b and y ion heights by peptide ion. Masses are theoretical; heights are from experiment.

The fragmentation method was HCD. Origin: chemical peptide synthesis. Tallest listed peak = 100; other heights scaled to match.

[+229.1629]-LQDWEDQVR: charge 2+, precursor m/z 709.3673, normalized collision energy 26
175.119 36 y1+
274.187 7 y2+
343.254 27 b1+
402.246 87 y3+
471.313 18 b2+
517.273 23 y4+
586.340 100 b3+
772.419 16 b4+
832.395 98 y6+
901.462 30 b5+
947.422 18 y7+
1016.489 82 b6+
1075.480 29 y8+
1144.547 23 b7+
1243.616 21 b8+

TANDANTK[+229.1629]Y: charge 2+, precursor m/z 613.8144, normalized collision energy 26
173.092 21 b2+
287.135 8 b3+
402.162 23 b4+
473.199 14 b5+
523.277 15 b8++
527.772 17 y7++
539.339 29 y2+
563.291 4 y8++
640.387 54 y3+
688.290 6 b7+
754.430 100 y4+
825.467 48 y5+
940.494 40 y6+
1054.537 31 y7+

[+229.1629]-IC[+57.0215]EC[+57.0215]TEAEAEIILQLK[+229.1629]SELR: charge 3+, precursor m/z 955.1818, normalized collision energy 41
175.119 72 y1+
288.203 100 y2+
343.254 86 b1+
417.246 9 y3+
504.278 36 y4+
551.843 14 y7++
608.385 19 y8++
632.328 80 b3+
664.927 17 y9++
721.469 18 y10++
792.358 65 b4+
821.509 11 y12++
861.536 29 y5+
893.406 48 b5+
974.620 33 y6+
1022.448 88 b6+
1093.486 50 b7+
1102.678 41 y7+
1215.762 55 y8+
1222.528 45 b8+
1293.565 24 b9+
1328.846 32 y9+
1422.608 27 b10+
1441.930 14 y10+
1570.973 8 y11+

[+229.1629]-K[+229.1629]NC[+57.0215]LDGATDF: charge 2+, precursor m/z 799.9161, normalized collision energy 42
166.086 20 y1+
281.113 13 y2+
545.310 100 b5++
573.821 47 b6++
587.428 10 b1+
609.339 7 b7++
659.863 1 b8++
701.471 7 b2+
717.377 4 b9++
861.502 4 b3+
974.586 1 b4+
1089.613 8 b5+
1146.634 4 b6+

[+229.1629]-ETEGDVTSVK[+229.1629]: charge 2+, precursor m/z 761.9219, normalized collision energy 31
359.213 76 b1+
376.276 100 y1+
460.260 36 b2+
475.344 24 y2+
562.376 34 y3+
589.303 61 b3+
646.325 12 b4+
663.424 50 y4+
860.420 44 b6+
877.519 13 y6+
934.541 63 y7+
961.468 34 b7+
1048.500 31 b8+
1063.583 23 y8+
1147.568 45 b9+
1164.631 69 y9+

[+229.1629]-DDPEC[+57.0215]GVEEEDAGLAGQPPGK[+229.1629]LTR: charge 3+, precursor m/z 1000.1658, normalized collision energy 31
175.119 7 y1+
276.167 2 y2+
345.197 12 b1+
389.251 3 y3+
450.795 1 y6++
460.224 100 b2+
499.321 57 y7++
557.277 1 b3+
563.351 5 y8++
591.861 12 y9++
627.380 14 y10++
683.922 5 y11++
686.319 18 b4+
712.433 11 y12++
746.509 1 y4+
747.951 54 y13++
803.530 2 y5+
805.465 8 y14++
846.350 12 b5+
869.986 7 y15++
900.583 11 y6+
903.372 12 b6+
934.507 8 y16++
997.636 81 y7+
999.029 4 y17++
1002.440 37 b7+
1048.563 2 y18++
1077.074 5 y19++
1125.694 6 y8+
1131.483 21 b8+
1157.089 7 y20++
1182.716 30 y9+
1221.610 1 y21++
1253.753 24 y10+
1260.525 11 b9+
1270.137 76 y22++
1305.623 2 b21++
1327.650 8 y23++
1362.165 1 b22++
1366.837 4 y11+
1389.568 9 b10+
1412.689 4 b23++
1423.858 7 y12+
1494.895 5 y13+
1504.595 21 b11+
1575.632 4 b12+
1609.922 2 y14+
1632.653 9 b13+
1738.965 1 y15+
1745.737 2 b14+
1816.774 2 b15+
1873.796 2 b16+

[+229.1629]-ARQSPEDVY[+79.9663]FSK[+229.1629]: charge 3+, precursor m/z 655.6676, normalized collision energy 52
229.158 39 b2++
293.187 10 b3++
301.207 37 b1+
336.703 12 b4++
376.276 50 y1+
385.230 5 b5++
449.751 26 b6++
457.308 39 b2+
463.308 64 y2+
507.264 100 b7++
556.799 5 b8++
585.367 3 b3+
610.376 27 y3+
672.399 3 b4+
898.494 5 b6+
952.474 2 y5+
1013.521 20 b7+